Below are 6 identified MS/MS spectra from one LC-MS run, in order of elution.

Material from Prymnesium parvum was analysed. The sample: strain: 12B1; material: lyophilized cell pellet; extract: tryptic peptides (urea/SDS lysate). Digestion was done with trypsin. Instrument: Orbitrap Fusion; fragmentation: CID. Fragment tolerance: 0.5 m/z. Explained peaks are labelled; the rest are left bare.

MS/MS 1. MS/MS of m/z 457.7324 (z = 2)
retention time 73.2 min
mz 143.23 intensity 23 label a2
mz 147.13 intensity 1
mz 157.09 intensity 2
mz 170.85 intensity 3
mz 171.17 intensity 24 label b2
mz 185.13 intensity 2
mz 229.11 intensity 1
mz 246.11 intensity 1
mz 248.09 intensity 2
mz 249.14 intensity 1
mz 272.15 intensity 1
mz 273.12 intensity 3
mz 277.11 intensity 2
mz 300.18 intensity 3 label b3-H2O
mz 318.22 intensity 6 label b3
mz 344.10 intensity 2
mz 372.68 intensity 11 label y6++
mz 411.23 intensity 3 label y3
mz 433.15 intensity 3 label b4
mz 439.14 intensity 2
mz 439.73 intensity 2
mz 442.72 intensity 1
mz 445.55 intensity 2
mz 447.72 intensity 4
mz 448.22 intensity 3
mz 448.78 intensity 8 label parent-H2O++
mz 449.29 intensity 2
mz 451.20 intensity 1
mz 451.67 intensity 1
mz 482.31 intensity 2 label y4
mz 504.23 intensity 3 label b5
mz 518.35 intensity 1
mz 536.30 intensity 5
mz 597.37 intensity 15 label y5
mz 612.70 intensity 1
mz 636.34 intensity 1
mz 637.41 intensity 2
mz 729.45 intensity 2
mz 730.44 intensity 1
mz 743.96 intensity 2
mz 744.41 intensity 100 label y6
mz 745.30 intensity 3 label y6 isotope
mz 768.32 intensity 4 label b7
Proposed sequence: GIFDAYTK (confidence 99%)
Observed mass: 913.450 Da

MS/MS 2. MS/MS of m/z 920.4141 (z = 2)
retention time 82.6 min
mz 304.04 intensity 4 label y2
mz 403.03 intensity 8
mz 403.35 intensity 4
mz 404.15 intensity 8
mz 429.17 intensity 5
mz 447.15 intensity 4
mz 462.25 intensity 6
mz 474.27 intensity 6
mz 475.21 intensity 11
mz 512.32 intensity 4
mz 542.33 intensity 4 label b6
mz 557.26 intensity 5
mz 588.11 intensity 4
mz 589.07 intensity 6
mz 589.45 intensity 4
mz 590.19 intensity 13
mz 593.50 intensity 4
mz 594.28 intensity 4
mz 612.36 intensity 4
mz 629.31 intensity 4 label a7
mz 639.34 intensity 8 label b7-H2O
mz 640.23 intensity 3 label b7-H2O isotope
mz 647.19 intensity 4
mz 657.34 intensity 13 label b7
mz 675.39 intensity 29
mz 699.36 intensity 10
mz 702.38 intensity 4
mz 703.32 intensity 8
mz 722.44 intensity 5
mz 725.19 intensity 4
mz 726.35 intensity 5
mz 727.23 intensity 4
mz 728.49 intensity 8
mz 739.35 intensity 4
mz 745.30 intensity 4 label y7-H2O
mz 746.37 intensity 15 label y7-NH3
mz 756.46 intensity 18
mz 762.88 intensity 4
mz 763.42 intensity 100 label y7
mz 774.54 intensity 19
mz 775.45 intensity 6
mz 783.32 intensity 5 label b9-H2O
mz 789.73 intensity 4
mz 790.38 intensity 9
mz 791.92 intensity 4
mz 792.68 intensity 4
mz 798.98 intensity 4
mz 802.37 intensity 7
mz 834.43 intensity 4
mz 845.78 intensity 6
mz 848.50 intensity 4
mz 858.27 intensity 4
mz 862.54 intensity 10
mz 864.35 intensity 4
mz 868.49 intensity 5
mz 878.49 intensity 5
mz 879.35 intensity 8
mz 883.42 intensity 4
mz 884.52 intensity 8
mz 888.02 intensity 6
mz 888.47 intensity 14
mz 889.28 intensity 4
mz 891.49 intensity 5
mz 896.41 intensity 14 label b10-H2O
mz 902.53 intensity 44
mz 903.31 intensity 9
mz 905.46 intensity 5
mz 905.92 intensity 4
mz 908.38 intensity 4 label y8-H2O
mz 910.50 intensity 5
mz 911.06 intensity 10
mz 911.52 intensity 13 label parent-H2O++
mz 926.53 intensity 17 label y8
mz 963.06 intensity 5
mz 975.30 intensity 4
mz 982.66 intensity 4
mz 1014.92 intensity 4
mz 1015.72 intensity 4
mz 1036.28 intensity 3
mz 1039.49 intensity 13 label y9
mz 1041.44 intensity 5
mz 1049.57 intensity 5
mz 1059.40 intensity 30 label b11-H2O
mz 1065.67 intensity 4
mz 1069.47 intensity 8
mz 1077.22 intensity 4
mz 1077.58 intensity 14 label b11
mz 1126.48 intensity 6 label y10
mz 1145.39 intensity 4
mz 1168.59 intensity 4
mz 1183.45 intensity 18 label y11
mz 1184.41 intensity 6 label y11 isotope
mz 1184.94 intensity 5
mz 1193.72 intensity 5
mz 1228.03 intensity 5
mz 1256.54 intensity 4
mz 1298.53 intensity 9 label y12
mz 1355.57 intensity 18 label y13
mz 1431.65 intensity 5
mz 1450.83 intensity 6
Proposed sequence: WAGGLGDGSLYPSGM(+15.99)AER (confidence 99%)
Observed mass: 1838.814 Da

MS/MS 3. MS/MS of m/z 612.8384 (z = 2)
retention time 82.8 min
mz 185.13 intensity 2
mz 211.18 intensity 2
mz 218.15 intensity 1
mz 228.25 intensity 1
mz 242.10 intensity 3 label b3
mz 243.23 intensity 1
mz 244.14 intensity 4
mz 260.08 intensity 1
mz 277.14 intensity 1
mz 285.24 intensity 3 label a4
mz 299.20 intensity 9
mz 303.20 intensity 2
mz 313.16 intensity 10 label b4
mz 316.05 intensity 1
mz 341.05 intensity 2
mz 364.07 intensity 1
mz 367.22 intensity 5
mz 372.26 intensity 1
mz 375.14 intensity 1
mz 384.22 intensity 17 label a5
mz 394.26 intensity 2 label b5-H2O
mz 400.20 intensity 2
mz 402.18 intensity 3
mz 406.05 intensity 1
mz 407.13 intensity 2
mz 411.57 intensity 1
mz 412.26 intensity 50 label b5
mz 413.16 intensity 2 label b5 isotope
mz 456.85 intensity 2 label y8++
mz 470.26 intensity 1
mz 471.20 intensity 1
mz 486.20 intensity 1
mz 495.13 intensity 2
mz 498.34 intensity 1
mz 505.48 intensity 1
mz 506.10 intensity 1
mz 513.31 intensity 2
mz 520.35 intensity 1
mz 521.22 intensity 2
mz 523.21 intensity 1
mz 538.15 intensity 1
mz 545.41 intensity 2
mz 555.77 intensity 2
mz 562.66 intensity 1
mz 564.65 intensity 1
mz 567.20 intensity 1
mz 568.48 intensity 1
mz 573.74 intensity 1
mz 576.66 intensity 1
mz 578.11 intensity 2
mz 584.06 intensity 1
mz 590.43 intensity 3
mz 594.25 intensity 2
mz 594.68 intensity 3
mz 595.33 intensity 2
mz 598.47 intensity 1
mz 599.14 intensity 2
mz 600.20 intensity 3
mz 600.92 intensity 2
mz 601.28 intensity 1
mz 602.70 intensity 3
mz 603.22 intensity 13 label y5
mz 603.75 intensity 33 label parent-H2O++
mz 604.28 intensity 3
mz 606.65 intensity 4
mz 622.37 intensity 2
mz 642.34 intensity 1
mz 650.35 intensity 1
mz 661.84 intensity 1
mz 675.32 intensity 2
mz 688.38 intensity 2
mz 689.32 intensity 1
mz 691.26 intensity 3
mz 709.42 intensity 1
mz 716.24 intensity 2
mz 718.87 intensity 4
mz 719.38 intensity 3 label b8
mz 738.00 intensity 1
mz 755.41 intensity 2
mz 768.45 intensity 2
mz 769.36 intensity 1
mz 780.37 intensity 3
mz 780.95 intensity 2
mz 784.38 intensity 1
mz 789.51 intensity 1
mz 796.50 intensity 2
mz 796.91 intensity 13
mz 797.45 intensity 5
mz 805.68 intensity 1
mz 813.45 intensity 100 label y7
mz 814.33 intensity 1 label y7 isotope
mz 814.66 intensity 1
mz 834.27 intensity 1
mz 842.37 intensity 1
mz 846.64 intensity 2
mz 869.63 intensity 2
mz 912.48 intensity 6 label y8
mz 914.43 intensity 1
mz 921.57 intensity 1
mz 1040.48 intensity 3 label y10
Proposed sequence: ALGAVPLPEAMR (confidence 99%)
Observed mass: 1223.662 Da

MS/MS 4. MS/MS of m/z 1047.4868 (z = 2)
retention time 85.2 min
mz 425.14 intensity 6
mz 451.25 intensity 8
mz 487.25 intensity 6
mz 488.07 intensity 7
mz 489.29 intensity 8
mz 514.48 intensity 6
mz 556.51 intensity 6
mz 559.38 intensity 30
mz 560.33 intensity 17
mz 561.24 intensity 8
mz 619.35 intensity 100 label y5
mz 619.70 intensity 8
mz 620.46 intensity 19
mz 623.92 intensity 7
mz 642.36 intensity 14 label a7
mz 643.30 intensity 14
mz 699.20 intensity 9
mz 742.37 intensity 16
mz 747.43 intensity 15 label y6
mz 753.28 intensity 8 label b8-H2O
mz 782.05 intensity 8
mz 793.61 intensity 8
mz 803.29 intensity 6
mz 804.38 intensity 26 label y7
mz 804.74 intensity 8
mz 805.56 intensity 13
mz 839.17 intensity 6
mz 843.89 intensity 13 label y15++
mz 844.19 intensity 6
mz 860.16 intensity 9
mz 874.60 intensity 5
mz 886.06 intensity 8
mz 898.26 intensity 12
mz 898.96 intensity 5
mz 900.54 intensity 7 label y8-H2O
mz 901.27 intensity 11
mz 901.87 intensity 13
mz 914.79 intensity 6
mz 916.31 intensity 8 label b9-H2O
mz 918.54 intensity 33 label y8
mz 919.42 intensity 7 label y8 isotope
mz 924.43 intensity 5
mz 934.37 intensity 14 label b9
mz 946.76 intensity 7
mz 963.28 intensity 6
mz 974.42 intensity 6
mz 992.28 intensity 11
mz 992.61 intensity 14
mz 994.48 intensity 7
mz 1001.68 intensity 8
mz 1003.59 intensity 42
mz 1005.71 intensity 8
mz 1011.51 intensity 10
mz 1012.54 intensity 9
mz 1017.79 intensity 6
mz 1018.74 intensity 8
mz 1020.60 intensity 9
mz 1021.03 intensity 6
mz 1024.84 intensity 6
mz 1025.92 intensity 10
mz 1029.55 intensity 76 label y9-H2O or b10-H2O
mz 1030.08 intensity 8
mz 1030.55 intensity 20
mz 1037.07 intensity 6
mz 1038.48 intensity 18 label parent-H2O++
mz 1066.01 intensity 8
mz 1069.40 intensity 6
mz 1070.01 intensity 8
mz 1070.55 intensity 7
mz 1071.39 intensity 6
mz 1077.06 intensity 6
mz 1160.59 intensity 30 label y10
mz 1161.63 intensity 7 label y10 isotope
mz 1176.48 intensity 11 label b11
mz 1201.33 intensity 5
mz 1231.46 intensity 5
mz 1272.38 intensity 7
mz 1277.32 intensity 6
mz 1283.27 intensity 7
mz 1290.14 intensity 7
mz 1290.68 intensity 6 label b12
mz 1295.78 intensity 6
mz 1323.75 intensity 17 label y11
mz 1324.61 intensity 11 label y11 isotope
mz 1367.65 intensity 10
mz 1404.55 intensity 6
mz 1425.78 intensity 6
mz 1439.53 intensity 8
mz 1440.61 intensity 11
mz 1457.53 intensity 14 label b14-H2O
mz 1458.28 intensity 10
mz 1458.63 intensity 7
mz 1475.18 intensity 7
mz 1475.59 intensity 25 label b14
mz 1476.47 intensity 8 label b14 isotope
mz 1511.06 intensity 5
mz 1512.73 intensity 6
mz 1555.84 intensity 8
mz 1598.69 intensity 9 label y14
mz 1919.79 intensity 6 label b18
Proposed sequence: YSSASSSTYLENGQPFSIR (confidence 99%)
Observed mass: 2092.959 Da

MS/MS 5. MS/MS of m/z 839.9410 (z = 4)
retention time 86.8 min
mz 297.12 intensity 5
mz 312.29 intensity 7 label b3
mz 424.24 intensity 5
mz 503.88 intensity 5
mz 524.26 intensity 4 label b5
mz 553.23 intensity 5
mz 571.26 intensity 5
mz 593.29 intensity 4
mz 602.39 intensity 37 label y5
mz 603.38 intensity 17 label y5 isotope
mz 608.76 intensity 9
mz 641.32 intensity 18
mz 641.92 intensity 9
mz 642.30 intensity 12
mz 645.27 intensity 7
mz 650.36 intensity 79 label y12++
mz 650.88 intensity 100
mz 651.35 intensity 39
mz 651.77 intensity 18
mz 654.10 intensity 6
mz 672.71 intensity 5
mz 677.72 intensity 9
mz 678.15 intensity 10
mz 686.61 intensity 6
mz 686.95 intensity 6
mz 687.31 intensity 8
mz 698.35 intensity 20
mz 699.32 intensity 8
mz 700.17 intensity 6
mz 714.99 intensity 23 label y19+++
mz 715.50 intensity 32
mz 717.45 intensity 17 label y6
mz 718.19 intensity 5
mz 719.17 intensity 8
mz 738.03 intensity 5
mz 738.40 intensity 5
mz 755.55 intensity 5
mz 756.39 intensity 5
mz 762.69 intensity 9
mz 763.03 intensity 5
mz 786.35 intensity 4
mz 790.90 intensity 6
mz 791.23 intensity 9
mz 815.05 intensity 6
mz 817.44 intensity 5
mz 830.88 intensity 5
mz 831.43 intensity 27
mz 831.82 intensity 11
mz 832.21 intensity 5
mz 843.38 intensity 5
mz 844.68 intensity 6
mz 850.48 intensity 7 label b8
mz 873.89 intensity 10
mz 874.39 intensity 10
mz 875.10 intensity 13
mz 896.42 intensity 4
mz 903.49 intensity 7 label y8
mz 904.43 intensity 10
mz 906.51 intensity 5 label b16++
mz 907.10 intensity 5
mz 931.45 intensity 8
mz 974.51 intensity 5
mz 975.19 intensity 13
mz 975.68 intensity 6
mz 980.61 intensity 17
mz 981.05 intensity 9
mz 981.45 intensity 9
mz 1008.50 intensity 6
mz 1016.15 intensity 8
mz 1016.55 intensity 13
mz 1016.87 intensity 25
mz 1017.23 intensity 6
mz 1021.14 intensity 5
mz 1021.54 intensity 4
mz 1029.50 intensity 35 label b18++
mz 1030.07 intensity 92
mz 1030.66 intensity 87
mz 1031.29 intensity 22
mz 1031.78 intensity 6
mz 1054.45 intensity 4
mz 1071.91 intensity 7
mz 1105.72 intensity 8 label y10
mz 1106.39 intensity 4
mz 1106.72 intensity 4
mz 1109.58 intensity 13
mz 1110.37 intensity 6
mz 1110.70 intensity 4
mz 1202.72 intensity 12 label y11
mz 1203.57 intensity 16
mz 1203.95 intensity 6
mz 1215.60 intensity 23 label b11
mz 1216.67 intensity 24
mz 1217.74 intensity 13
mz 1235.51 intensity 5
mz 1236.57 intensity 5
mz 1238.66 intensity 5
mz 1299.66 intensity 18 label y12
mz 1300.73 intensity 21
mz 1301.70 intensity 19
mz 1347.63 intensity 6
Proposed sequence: TPLPDQVVIHDPKEELFVPPTTSVDPTKEK (confidence 90%)
Observed mass: 3355.735 Da

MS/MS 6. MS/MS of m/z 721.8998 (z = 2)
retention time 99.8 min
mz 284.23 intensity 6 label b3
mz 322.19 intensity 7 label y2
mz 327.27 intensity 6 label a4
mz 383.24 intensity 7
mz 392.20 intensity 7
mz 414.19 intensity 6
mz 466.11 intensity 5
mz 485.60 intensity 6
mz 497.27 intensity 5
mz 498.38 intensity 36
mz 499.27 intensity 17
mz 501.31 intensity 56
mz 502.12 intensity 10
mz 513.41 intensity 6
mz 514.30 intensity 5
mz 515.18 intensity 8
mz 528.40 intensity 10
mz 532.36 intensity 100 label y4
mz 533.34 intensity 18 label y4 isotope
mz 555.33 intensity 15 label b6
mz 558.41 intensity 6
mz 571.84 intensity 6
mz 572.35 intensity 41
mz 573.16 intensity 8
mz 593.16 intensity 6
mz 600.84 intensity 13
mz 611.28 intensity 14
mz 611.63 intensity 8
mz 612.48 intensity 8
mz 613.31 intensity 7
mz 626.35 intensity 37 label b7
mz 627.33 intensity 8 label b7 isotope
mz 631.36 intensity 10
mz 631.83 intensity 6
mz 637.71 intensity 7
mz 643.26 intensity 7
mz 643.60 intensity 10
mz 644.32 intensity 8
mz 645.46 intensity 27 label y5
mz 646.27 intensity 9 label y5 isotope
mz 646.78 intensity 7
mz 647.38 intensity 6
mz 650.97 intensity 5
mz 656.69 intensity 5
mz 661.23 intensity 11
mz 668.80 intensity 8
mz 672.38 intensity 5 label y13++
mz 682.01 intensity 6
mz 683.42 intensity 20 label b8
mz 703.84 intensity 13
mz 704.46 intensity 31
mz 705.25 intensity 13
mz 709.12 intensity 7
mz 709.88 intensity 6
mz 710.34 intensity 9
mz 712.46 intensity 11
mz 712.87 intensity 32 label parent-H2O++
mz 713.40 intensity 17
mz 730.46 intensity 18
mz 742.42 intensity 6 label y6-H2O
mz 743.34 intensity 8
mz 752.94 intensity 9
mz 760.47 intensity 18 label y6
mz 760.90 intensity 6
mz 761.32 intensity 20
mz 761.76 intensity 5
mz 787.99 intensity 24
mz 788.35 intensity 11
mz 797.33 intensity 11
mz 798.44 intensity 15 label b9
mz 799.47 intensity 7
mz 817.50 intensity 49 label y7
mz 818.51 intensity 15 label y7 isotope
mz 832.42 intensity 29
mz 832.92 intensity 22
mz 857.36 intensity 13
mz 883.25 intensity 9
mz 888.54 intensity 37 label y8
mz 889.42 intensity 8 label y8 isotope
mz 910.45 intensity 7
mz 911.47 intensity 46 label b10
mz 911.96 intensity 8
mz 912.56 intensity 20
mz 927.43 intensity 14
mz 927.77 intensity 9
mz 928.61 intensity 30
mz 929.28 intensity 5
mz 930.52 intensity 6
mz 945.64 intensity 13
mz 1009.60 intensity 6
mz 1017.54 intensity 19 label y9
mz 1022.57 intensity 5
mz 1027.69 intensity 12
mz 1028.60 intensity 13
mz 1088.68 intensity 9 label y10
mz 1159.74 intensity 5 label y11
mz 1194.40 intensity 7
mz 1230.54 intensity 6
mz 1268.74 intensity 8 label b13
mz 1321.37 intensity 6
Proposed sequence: VLAAAEAGDLPLFR (confidence 99%)
Observed mass: 1441.785 Da